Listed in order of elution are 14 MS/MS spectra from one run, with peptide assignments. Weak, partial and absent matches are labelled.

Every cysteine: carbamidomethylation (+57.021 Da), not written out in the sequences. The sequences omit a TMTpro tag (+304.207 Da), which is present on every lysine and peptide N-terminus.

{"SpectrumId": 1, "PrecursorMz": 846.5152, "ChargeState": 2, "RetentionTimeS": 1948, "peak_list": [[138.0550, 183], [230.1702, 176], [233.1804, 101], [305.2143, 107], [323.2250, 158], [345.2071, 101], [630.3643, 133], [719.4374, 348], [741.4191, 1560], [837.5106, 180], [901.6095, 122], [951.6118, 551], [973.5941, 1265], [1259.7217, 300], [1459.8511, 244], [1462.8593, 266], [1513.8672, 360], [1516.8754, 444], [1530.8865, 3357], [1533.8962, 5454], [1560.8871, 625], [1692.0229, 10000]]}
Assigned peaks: {"719.4374": "y5", "973.5941": "b3", "837.5106": "parent-H2O^2", "1692.0229": "parent", "305.2143": "intact tag"}
Suggested sequence: VKDGPGGK plus a sodium ion in place of a proton (+21.982 Da), site not determined
Estimated confidence: 30%
Precursor neutral mass: 1691.016 Da

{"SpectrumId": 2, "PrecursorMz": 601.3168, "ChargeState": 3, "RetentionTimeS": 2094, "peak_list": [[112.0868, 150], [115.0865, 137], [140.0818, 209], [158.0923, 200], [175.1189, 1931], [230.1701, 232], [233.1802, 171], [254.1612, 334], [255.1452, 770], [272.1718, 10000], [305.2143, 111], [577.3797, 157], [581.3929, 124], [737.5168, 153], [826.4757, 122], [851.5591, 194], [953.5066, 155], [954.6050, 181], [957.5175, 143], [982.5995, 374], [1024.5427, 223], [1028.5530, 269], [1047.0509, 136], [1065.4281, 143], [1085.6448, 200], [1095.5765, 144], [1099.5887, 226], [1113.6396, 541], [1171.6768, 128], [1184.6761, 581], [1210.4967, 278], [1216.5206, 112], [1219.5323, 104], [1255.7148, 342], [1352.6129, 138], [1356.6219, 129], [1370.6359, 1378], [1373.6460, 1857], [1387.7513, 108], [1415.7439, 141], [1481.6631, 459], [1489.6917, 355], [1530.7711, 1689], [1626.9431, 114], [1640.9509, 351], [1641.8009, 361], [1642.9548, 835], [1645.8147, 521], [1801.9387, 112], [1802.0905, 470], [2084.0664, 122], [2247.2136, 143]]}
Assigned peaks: {"175.1189": "y1", "272.1718": "y2", "1065.4281": "y9", "737.5168": "b1", "851.5591": "b2", "982.5995": "b3", "1113.6396": "b4", "1184.6761": "b5", "1255.7148": "b6", "1415.7439": "b7", "1530.7711": "b8", "158.0923": "y1-NH3", "254.1612": "y2-H2O", "255.1452": "y2-NH3", "954.6050": "a3", "1085.6448": "a4", "1387.7513": "a7", "1801.9387": "parent", "112.0868": "immonium R-NH3", "305.2143": "intact tag"}
Suggested sequence: KNMMAACDPR
Estimated confidence: 99%
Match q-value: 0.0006 | Precursor neutral mass: 1800.929 Da | Peptide ends: one end was not made by the enzyme

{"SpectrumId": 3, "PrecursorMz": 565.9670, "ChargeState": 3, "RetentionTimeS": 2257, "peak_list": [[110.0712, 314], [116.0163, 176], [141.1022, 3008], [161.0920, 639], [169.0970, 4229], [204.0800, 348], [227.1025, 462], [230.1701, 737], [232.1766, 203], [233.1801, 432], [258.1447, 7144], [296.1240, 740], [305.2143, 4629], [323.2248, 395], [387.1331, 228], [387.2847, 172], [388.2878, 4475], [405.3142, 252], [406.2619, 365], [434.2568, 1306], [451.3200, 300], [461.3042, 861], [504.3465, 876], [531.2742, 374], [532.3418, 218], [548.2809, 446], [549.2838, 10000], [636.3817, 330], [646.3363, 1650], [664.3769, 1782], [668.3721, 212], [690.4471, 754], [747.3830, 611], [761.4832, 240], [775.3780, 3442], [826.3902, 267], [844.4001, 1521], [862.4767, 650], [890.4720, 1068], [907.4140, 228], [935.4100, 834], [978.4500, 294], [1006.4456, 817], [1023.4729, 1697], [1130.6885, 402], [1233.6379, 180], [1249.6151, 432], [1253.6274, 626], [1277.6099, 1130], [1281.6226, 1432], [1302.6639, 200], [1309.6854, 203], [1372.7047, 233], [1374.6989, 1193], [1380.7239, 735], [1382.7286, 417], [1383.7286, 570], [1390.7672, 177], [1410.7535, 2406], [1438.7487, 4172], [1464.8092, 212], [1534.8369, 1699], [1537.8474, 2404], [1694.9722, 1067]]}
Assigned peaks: {"161.0920": "y2", "258.1447": "y3", "690.4471": "y4", "761.4832": "y5", "434.2568": "b1", "549.2838": "b2", "646.3363": "b3", "775.3780": "b4", "935.4100": "b5", "1006.4456": "b6", "1438.7487": "b7", "531.2742": "b2-H2O", "406.2619": "a1", "747.3830": "a4", "907.4140": "a5", "978.4500": "a6", "1410.7535": "a7", "387.1331": "internal PEC", "664.3769": "internal CAK", "890.4720": "internal PECAK", "305.2143": "intact tag"}
Suggested sequence: EDPECAKPAA
Estimated confidence: 99%
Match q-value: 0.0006 | Species: Rattus norvegicus | Precursor neutral mass: 1694.879 Da | Peptide ends: one end was not made by the enzyme

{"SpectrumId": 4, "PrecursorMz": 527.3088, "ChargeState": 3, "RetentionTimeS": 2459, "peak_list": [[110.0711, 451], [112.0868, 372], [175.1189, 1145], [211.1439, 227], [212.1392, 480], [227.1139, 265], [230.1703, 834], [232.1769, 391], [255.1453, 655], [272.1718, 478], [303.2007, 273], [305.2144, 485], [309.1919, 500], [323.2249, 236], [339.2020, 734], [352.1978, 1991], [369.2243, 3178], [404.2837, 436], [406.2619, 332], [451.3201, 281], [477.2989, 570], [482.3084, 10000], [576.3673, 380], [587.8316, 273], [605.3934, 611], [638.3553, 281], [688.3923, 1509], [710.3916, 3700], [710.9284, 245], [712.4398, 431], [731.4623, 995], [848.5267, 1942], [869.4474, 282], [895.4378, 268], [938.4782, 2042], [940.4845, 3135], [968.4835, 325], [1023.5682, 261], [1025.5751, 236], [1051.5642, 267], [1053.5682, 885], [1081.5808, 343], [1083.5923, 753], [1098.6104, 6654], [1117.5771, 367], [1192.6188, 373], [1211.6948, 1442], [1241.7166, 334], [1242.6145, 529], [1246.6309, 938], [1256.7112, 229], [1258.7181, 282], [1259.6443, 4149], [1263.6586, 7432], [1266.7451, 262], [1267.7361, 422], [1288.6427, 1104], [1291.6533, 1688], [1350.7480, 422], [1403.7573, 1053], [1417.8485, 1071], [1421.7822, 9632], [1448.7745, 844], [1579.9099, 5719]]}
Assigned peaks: {"175.1189": "y1", "272.1718": "y2", "369.2243": "y3", "1211.6948": "b9", "255.1453": "y2-NH3", "352.1978": "y3-NH3", "1579.9099": "parent", "112.0868": "immonium R-NH3", "305.2144": "intact tag"}
Suggested sequence: PPNARGRASPPR
Estimated confidence: 45%
Not ruled out: TAVM(ox)IKDR + a sodium ion in place of a proton (+21.982 Da) (site open) - 10%
Precursor neutral mass: 1578.905 Da

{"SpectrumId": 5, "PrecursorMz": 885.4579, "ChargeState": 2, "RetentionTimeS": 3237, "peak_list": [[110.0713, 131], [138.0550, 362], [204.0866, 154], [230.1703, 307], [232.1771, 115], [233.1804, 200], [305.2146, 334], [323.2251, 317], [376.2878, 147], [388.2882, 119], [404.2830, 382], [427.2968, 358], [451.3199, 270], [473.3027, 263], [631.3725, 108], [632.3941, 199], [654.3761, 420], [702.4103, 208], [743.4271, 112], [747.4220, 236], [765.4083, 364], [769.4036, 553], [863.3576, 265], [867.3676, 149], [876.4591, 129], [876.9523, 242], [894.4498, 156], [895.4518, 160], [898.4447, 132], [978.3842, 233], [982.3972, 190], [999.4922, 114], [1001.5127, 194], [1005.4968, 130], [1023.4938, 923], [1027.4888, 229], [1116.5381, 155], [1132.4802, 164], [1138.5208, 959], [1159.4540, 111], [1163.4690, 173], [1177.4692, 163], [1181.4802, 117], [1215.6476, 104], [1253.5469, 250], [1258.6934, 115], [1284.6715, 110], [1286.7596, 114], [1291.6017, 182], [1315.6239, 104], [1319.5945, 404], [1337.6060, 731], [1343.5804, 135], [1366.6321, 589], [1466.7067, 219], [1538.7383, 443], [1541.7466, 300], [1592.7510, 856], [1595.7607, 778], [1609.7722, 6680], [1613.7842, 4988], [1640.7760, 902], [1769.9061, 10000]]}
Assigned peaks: {"451.3199": "y1", "743.4271": "y3", "894.4498": "y4", "1023.4938": "y5", "1138.5208": "y6", "1253.5469": "y7", "1366.6321": "y8", "404.2830": "b1", "632.3941": "b3", "747.4220": "b4", "876.4591": "b5", "1027.4888": "b6", "1319.5945": "b8", "376.2878": "a1", "999.4922": "a6", "1291.6017": "a8", "876.9523": "parent-NH3^2", "1769.9061": "parent", "305.2146": "intact tag", "895.4518": "y4+i"}
Suggested sequence: VIDDEEYEK with a sodium ion in place of a proton (+21.982 Da) (unlocalised)
Estimated confidence: 40%
Precursor neutral mass: 1768.901 Da

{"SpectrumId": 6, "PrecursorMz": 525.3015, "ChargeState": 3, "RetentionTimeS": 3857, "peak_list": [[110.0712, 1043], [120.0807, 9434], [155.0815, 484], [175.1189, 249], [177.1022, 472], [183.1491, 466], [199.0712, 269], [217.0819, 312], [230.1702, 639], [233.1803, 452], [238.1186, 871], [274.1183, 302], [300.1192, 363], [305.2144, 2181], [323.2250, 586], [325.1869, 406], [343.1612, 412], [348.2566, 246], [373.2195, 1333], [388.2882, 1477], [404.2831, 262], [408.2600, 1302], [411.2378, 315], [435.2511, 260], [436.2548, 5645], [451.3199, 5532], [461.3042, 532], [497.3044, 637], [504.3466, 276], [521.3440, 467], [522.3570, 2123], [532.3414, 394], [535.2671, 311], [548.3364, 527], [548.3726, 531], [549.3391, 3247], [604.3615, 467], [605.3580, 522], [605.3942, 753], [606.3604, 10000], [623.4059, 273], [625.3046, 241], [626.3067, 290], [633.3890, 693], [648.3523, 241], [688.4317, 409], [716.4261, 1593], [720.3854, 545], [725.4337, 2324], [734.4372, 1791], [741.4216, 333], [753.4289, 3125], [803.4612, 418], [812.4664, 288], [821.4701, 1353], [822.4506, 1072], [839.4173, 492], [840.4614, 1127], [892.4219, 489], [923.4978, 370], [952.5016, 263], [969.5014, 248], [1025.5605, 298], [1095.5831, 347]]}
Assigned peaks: {"451.3199": "y1", "522.3570": "y2", "605.3942": "y3", "734.4372": "y4", "821.4701": "y5", "411.2378": "y5^2", "1025.5605": "y7", "436.2548": "b1", "549.3391": "b2", "606.3604": "b3", "753.4289": "b4", "840.4614": "b5", "969.5014": "b6", "504.3466": "y2-H2O", "716.4261": "y4-H2O", "803.4612": "y5-H2O", "822.4506": "b5-H2O", "408.2600": "a1", "521.3440": "a2", "725.4337": "a4", "812.4664": "a5", "155.0815": "internal T(-h2o)A", "199.0712": "internal SE-H2O", "217.0819": "internal SE", "300.1192": "internal SET(-h2o)", "120.0807": "immonium F", "305.2144": "intact tag"}
Suggested sequence: MIGFSET(-h2o)AK
Estimated confidence: 75%
Not ruled out: MIGFSE(-h2o)TAK - 15%
Species: Rattus norvegicus | Precursor neutral mass: 1572.883 Da

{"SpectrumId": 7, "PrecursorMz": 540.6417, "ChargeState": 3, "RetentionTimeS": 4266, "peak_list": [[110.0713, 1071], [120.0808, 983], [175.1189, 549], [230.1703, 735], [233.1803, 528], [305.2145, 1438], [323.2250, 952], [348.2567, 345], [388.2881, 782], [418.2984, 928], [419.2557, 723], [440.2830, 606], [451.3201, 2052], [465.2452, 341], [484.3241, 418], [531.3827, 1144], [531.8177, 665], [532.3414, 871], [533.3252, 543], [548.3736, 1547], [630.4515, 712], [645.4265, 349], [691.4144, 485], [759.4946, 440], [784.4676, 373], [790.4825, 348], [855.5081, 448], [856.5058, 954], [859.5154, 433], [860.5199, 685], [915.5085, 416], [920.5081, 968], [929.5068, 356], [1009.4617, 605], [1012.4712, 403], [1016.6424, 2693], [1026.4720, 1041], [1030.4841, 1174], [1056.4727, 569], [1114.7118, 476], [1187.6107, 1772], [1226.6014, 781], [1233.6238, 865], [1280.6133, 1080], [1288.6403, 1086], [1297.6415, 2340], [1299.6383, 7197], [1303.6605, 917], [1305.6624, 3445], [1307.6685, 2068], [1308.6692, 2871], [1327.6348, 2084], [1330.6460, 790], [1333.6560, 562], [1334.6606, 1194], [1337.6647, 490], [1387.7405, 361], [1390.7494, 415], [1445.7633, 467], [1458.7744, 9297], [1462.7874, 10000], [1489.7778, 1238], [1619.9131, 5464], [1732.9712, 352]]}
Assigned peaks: none
Suggested sequence: none found
Precursor neutral mass: 1618.903 Da

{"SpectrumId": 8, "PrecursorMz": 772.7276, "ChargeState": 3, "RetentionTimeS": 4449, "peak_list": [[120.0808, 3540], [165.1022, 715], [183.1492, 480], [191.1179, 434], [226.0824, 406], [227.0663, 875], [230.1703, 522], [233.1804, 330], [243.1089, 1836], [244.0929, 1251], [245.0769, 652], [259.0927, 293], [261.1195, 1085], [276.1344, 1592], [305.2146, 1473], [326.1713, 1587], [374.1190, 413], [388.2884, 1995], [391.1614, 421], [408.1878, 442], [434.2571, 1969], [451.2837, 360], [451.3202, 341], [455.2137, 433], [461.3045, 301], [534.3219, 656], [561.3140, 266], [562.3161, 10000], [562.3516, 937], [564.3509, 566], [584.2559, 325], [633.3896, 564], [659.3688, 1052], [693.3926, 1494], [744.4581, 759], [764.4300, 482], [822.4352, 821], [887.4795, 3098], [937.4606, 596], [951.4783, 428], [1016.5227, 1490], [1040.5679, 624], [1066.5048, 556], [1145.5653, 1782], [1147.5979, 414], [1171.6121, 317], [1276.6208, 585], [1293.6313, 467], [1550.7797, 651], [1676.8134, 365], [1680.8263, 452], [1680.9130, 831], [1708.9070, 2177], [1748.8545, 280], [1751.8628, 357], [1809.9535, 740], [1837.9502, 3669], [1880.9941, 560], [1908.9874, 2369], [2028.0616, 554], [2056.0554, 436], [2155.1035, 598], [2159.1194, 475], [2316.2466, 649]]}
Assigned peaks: {"261.1195": "y2", "408.1878": "y3", "1040.5679": "y6", "1171.6121": "y7", "434.2571": "b1", "562.3161": "b2", "659.3688": "b3", "887.4795": "b5", "1016.5227": "b6", "1145.5653": "b7", "1708.9070": "b9", "1837.9502": "b10", "1908.9874": "b11", "2056.0554": "b12", "243.1089": "y2-H2O", "244.0929": "y2-NH3", "391.1614": "y3-NH3", "534.3219": "a2", "1680.9130": "a9", "1809.9535": "a10", "1880.9941": "a11", "2028.0616": "a12", "227.0663": "internal DE-H2O", "245.0769": "internal DE", "259.0927": "internal EE", "276.1344": "internal FQ", "326.1713": "internal PLD", "374.1190": "internal DEE", "455.2137": "internal PLDE", "562.3516": "internal KE", "564.3509": "internal MK", "584.2559": "internal PLDEE", "633.3896": "internal KEA", "693.3926": "internal EMK", "764.4300": "internal MKEA", "822.4352": "internal EEMK", "120.0808": "immonium F", "305.2146": "intact tag"}
Suggested sequence: EQPLDEEMKEAFQN
Estimated confidence: 99%
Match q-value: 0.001 | Species: Rattus norvegicus | Precursor neutral mass: 2315.161 Da | Peptide ends: one end was not made by the enzyme

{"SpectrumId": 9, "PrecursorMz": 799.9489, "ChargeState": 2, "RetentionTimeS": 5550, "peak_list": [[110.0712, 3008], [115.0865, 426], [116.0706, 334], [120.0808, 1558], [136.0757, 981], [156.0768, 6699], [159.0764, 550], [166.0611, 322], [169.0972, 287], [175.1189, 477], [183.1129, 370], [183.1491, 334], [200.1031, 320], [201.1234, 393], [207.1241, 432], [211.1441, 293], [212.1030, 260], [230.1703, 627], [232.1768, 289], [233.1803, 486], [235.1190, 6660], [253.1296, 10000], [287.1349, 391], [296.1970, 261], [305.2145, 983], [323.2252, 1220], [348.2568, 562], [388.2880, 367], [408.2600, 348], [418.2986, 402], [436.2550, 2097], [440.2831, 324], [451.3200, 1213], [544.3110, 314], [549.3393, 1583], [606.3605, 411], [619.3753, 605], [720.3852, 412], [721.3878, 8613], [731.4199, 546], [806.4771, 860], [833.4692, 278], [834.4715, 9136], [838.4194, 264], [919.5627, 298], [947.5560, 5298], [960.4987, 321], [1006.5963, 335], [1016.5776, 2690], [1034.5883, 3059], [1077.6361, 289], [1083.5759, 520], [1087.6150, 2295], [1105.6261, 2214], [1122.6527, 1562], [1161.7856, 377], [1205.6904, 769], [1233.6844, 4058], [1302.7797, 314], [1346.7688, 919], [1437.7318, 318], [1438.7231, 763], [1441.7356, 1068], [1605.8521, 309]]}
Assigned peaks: {"156.0768": "y1", "253.1296": "y2", "436.2550": "b1", "549.3393": "b2", "606.3605": "b3", "721.3878": "b4", "834.4715": "b5", "947.5560": "b6", "1034.5883": "b7", "1105.6261": "b8", "1233.6844": "b9", "1346.7688": "b10", "235.1190": "y2-H2O", "1016.5776": "b7-H2O", "1087.6150": "b8-H2O", "408.2600": "a1", "806.4771": "a5", "919.5627": "a6", "1006.5963": "a7", "1077.6361": "a8", "1205.6904": "a9", "159.0764": "internal SA", "183.1129": "internal LS-H2O", "183.1491": "internal LP-CO", "200.1031": "internal AQ", "201.1234": "internal LS", "211.1441": "internal LP", "287.1349": "internal SAQ", "110.0712": "immonium H", "305.2145": "intact tag"}
Suggested sequence: MIGDILSAQLPH
Estimated confidence: 99%
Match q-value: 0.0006 | Species: Rattus norvegicus | Precursor neutral mass: 1597.883 Da | Peptide ends: one end was not made by the enzyme

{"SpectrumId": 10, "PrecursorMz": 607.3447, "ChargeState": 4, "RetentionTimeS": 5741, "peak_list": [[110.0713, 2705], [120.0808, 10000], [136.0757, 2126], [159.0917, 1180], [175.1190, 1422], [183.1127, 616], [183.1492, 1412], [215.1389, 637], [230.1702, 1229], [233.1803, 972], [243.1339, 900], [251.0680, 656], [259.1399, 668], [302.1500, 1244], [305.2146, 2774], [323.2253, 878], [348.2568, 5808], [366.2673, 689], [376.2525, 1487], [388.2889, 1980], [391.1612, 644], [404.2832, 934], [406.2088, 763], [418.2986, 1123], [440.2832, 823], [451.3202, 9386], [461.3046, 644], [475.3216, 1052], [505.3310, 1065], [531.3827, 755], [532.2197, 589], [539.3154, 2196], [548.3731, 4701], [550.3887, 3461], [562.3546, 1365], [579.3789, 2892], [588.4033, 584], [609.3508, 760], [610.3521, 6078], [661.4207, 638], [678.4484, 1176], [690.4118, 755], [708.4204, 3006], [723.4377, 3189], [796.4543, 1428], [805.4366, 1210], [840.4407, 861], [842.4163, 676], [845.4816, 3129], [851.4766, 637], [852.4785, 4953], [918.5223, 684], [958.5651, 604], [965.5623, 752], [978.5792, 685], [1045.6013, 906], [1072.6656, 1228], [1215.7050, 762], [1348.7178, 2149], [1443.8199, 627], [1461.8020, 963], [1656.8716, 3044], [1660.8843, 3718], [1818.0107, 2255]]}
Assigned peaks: {"451.3202": "y1", "579.3789": "y3", "708.4204": "y4", "845.4816": "y5", "958.5651": "y6", "1348.7178": "y9", "1461.8020": "y10", "376.2525": "b1", "539.3154": "b2", "610.3521": "b3", "723.4377": "b4", "852.4785": "b5", "965.5623": "b6", "505.3310": "y2-NH3", "562.3546": "y3-NH3", "690.4118": "y4-H2O", "348.2568": "a1", "215.1389": "internal LE-CO", "243.1339": "internal LE", "391.1612": "internal FDQ", "110.0713": "immonium H", "120.0808": "immonium F", "136.0757": "immonium Y", "305.2146": "intact tag"}
Suggested sequence: AYALELLFDQLHEGAK
Estimated confidence: 99%
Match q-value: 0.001 | Species: Rattus norvegicus | Precursor neutral mass: 2425.350 Da | Peptide ends: one end was not made by the enzyme

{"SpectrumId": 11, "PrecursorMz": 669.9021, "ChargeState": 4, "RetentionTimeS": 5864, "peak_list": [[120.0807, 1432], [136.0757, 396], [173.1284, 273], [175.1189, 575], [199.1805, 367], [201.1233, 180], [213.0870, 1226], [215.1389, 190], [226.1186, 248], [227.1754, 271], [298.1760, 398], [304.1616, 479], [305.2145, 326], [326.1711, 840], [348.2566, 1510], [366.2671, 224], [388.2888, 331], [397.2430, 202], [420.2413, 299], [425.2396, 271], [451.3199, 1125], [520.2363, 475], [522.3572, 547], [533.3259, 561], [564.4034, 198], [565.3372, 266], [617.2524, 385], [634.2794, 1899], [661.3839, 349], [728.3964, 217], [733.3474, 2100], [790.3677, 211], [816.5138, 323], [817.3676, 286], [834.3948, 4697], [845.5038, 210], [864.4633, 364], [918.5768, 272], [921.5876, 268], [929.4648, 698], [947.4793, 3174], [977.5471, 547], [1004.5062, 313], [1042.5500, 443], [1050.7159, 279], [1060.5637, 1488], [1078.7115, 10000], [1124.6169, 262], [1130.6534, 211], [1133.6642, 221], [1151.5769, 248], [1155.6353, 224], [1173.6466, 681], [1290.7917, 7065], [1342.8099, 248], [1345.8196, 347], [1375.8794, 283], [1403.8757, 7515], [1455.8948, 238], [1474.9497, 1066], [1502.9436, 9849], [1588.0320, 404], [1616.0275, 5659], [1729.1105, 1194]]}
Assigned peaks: {"175.1189": "y1", "304.1616": "y2", "520.2363": "y4", "634.2794": "y5", "733.3474": "y6", "834.3948": "y7", "947.4793": "y8", "1060.5637": "y9", "1173.6466": "y10", "420.2413": "b1", "533.3259": "b2", "1078.7115": "b4", "1290.7917": "b6", "1403.8757": "b7", "1502.9436": "b8", "1616.0275": "b9", "1729.1105": "b10", "617.2524": "y5-NH3", "817.3676": "y7-NH3", "929.4648": "y8-H2O", "1042.5500": "y9-H2O", "1155.6353": "y10-H2O", "1050.7159": "a4", "1375.8794": "a7", "1474.9497": "a8", "1588.0320": "a9", "173.1284": "internal TV-CO", "199.1805": "internal LL-CO", "201.1233": "internal TV", "213.0870": "internal PD", "215.1389": "internal LT", "227.1754": "internal LL", "326.1711": "internal PDL", "425.2396": "internal PDLV", "305.2145": "intact tag"}
Suggested sequence: DLLKPDLVLLLTVNSEER via the M+1 peak
Estimated confidence: 99%
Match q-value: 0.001 | Species: Rattus norvegicus | Precursor neutral mass: 2675.579 Da (M+1 peak)

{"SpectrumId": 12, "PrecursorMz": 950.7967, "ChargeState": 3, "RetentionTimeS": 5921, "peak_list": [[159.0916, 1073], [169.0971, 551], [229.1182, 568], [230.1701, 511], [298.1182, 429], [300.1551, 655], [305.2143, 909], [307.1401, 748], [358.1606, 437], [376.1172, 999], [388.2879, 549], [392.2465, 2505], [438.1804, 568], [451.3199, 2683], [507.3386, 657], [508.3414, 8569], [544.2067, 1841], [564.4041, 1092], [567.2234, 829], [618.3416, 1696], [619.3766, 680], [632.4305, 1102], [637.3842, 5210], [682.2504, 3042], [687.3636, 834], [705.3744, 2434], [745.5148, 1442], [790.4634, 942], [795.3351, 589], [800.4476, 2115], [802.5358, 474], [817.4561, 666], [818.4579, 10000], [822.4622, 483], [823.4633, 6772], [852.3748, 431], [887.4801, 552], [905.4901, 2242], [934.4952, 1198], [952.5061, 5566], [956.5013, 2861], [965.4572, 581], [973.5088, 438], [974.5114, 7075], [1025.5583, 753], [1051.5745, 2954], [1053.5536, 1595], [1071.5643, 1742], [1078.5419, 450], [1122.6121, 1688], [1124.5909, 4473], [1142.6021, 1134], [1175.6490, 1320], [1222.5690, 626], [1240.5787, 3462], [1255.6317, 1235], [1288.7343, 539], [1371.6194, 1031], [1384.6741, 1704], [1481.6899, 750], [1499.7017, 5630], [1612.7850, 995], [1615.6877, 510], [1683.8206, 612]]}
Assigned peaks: {"451.3199": "y1", "508.3414": "y2", "637.3842": "y3", "823.4633": "y4", "952.5061": "y5", "1051.5745": "y6", "1122.6121": "y7", "392.2465": "b1", "618.3416": "b3", "705.3744": "b4", "818.4579": "b5", "905.4901": "b6", "1240.5787": "b9", "1371.6194": "b10", "1615.6877": "b12", "619.3766": "y3-H2O", "934.4952": "y5-H2O", "687.3636": "b4-H2O", "800.4476": "b5-H2O", "887.4801": "b6-H2O", "974.5114": "b7-H3PO4", "1071.5643": "b8-H3PO4", "1142.6021": "b9-H3PO4", "1222.5690": "b9-H2O", "790.4634": "a5", "169.0971": "internal PA", "229.1182": "internal DL", "300.1551": "internal DLA", "358.1606": "internal EDL", "376.1172": "internal MED", "544.2067": "internal PAMED", "159.0916": "immonium W", "305.2143": "intact tag"}
Suggested sequence: SPESLSS(ph)PAMEDLAVEWEGK
Estimated confidence: 98%
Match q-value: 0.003 | Precursor neutral mass: 2849.368 Da

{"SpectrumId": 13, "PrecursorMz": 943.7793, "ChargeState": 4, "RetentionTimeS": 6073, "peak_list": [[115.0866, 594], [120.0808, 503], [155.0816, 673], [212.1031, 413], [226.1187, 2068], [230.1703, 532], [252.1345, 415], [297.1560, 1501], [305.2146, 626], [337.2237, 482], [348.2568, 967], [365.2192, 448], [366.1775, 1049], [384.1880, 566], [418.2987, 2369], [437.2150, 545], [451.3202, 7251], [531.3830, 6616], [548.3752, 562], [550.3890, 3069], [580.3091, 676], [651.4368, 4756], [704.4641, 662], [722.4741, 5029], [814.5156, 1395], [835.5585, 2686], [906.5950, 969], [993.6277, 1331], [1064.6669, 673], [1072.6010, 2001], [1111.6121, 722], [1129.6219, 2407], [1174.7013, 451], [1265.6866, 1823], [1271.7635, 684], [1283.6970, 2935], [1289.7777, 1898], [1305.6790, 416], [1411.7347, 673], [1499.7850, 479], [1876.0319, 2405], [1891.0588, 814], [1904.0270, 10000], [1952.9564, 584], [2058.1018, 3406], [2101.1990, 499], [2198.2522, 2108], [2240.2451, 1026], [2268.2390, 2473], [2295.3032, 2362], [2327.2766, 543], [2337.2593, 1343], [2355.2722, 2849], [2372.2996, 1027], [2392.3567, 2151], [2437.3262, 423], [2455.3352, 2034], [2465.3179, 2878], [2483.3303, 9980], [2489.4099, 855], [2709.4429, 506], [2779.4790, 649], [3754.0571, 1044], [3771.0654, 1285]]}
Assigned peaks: none
Suggested sequence: unassigned
Precursor neutral mass: 3771.088 Da

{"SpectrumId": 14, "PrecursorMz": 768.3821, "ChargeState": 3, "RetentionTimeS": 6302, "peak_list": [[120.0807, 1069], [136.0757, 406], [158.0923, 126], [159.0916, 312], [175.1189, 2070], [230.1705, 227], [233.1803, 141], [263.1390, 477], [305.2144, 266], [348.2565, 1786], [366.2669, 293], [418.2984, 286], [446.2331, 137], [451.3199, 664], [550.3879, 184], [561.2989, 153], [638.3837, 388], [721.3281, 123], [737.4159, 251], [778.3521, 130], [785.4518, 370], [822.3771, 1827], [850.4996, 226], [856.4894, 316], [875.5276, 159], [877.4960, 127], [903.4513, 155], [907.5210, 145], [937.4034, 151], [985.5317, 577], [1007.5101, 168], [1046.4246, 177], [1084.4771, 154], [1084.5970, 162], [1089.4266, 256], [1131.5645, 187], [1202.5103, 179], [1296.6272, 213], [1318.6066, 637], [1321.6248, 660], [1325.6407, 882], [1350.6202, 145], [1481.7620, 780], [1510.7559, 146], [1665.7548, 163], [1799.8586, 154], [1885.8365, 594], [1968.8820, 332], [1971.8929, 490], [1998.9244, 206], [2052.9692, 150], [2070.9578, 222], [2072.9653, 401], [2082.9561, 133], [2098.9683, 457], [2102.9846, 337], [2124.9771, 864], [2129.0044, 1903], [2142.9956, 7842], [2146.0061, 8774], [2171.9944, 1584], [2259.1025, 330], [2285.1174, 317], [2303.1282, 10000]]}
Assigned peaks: {"175.1189": "y1", "561.2989": "y5", "721.3281": "y6", "822.3771": "y7", "937.4034": "y8", "1084.4771": "y9", "1296.6272": "y11", "1665.7548": "y14", "1885.8365": "y16", "418.2984": "b1", "638.3837": "b3", "785.4518": "b4", "856.4894": "b5", "1007.5101": "b6", "1481.7620": "b10", "1799.8586": "b13", "2129.0044": "b16", "158.0923": "y1-NH3", "2303.1282": "parent", "120.0807": "immonium F", "136.0757": "immonium Y", "305.2144": "intact tag"}
Suggested sequence: LGYFAEVLFDTCGITDR, carrying a sodium ion in place of a proton (+21.982 Da) at an undetermined site
Estimated confidence: 90%
Species: Rattus norvegicus | Precursor neutral mass: 2302.124 Da

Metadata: The sample was taken from Rattus norvegicus. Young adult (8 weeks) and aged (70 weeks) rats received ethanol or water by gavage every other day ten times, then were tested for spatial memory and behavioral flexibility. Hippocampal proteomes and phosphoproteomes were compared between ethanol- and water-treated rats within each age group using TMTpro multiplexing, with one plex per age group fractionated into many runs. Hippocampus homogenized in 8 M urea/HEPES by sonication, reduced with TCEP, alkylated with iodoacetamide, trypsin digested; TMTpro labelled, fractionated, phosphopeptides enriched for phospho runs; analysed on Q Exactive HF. Enzymatic digestion was performed using trypsin. Instrument for these spectra: Q Exactive HF.